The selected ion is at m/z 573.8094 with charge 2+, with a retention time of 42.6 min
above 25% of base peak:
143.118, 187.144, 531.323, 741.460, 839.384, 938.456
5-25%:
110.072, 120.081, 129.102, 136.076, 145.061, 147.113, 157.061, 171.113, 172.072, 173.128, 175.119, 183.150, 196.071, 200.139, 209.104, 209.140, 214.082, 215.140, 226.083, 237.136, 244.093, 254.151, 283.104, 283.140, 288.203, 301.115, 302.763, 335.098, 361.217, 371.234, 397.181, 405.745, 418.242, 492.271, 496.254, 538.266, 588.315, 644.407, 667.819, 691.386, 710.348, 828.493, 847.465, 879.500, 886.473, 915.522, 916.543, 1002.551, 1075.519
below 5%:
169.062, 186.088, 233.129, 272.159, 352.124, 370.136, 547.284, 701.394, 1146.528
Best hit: GSSSSPLGISVR
Probability correct: 0.99
Alternatives: n/a
Formula: C47H83N15O18
Calculated mass: 1145.6041 Da
Precursor error: +0.2 ppm
Intensity explained: 35%
Backbone bonds with an ion: 8 of 11
Measured neutral mass: 1145.604 Da
Fragment annotation: 145.061 -> b2 | 175.119 -> y1 | 214.082 -> b3-H2O | 301.115 -> b4-H2O | 361.217 -> y3 | 371.234 -> y7++ | 405.745 -> y8-H2O++ | 531.323 -> y5 | 644.407 -> y6 | 741.460 -> y7 | 828.493 -> y8 | 915.522 -> y9 | 1002.551 -> y10

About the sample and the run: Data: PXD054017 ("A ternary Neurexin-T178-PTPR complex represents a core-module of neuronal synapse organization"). Organisms in this study: Mus musculus and Rattus norvegicus. The proteins underwent trypsin digestion.